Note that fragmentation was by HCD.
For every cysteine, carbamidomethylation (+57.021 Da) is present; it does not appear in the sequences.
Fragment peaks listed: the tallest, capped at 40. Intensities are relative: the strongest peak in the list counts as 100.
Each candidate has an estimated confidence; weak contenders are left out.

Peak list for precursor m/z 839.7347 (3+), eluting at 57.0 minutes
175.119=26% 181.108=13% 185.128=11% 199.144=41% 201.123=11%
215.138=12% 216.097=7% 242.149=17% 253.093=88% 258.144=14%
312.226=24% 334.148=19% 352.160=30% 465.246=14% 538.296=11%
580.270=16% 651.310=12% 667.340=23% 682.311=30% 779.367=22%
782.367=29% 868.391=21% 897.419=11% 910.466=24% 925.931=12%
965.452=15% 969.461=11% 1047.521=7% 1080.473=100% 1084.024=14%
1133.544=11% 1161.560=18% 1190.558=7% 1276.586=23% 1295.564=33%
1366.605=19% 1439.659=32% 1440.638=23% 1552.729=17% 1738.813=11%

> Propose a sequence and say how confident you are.
HDVLDAQWLYDNHKDESYLR, 90%

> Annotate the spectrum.
y_1 at 175.119; b_2 at 253.093; b_3-H2O at 334.148; b_3 at 352.160; b_4 at 465.246; y_4 at 538.296; b_5 at 580.270; b_6 at 651.310; y_5 at 667.340; b_7 at 779.367; y_6 at 782.367; y_7 at 910.466; b_15 2+ at 925.931; b_8 at 965.452; y_15 2+ at 969.461; y_8 at 1047.521; y_9 at 1161.560; y_19 2+ at 1190.558; y_10 at 1276.586; y_11 at 1439.659; y_12 at 1552.729; y_13 at 1738.813

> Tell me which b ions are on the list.
b2, b3, b4, b5, b6, b7, b8 and b15.

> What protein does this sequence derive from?
H/ACA ribonucleoprotein complex subunit DKC1 (DKC1, O60832), residues 264 to 283.